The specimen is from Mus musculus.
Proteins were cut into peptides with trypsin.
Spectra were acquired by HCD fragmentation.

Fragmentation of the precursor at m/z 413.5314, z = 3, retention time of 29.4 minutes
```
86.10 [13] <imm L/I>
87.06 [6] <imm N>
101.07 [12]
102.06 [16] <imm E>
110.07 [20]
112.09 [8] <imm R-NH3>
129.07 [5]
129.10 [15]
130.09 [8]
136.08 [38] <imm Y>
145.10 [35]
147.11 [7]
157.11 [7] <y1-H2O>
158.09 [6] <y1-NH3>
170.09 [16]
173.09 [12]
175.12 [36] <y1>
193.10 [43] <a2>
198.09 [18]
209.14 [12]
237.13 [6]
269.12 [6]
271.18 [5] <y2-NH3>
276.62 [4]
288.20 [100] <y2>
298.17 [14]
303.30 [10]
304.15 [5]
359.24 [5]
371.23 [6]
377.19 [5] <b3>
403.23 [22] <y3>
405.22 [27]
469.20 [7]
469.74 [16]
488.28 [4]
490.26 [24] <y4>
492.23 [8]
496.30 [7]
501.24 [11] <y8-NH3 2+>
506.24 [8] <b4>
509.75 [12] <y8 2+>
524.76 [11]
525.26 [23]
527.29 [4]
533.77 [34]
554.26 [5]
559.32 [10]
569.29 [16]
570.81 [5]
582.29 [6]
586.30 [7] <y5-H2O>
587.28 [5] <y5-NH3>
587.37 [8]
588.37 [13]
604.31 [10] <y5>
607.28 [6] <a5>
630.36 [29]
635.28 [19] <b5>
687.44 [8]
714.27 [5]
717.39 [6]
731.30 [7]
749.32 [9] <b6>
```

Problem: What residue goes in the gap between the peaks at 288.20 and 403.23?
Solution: The separation is 115.03, consistent with aspartate (D) at residue mass 115.03.

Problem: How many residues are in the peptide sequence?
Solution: Residue count: 10.

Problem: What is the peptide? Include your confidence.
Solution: GYREENSDLR
Est. probability: 99%

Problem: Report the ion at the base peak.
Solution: m/z 288.20 = y2; the last 2 residues (LR), charge 1+.

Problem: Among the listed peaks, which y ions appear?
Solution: y1, y2, y3, y4, y5 and y8.

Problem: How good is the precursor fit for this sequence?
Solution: Using the theoretical m/z of 413.5302, one obtains an error of +2.9 ppm.

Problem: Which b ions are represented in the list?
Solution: b3, b4, b5 and b6.